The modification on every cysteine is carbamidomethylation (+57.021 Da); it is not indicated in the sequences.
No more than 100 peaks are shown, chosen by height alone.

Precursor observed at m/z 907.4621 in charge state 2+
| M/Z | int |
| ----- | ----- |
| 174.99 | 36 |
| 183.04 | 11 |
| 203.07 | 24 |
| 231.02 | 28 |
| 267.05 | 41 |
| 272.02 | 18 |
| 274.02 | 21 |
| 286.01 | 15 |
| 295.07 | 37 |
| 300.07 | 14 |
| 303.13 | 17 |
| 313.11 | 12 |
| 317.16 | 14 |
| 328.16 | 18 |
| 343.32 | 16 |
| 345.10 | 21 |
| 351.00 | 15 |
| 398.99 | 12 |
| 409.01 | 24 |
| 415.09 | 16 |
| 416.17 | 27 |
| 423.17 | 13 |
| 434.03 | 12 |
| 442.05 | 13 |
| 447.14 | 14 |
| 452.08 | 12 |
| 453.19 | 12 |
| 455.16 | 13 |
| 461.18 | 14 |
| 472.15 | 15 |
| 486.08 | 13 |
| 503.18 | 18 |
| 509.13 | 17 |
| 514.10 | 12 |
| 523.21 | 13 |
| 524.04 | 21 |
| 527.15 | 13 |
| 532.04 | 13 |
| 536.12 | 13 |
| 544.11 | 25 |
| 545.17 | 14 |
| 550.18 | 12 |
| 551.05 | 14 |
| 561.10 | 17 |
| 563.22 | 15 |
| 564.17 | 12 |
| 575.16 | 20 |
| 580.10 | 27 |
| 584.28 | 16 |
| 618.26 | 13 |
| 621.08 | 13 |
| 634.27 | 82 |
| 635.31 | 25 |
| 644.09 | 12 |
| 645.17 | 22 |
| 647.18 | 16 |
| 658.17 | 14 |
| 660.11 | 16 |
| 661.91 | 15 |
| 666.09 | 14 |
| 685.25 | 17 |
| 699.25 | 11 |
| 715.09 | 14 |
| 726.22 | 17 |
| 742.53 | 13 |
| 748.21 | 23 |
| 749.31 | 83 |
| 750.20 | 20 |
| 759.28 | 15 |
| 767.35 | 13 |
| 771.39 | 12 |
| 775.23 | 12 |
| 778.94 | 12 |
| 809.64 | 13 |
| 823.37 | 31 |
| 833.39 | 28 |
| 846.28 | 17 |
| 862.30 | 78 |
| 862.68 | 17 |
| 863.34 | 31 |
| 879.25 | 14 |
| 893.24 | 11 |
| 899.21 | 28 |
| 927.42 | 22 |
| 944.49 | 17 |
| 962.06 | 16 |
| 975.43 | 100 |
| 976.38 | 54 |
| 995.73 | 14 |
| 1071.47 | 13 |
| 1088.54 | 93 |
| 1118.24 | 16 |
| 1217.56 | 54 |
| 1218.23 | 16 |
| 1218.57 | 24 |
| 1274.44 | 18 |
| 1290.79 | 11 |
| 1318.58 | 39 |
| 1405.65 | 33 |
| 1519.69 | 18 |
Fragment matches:
174.99 y_1 +R
303.13 y_2 +Q
416.17 y_3 +I
563.22 y_4 +F
634.27 y_5 +A
749.31 y_6 +D
862.30 y_7 +I
975.43 y_8 +L
1088.54 y_9 +L
1217.56 y_10 +E
1318.58 y_11 +T
1405.65 y_12 +S
1519.69 y_13 +N
295.07 b_2 +M[+15.9949]F
409.01 b_3 +N
726.22 b_6 +STE
286.01 y_2-NH3
1071.47 y_9-NH3
580.10 b_5-NH3
267.05 a_2
635.31 y_5 iso1
750.20 y_6 iso1
976.38 y_8 iso1
Top hit: M[+15.9949]FNSTELLIDAFIQR, probability 0.99
Mods: oxidation on M1; Molecular formula: C81H128N20O25S; Monoisotopic mass: 1812.9080 Da; Matched intensity: 43%; Bonds covered: 13 of 14; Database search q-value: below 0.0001; Taxon: Trichodesmium erythraeum

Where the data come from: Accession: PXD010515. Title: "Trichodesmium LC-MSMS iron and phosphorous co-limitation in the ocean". The specimen is from Trichodesmium erythraeum IMS101. Trichodesmium erythraeum IMS101 was grown under replete, iron-limited, phosphorus-limited and Fe/P co-limited conditions. Cell lines had been selected under 380 or 750 ppm CO2 for about 7 years. The study compares label-free proteomes across nutrient and CO2 treatments with three biological replicates each. Sample conditions: strain: IMS101. The protein sample was treated with trypsin for digestion. Acquisition was done on Orbitrap Fusion. Fragment tolerance: 0.5 m/z.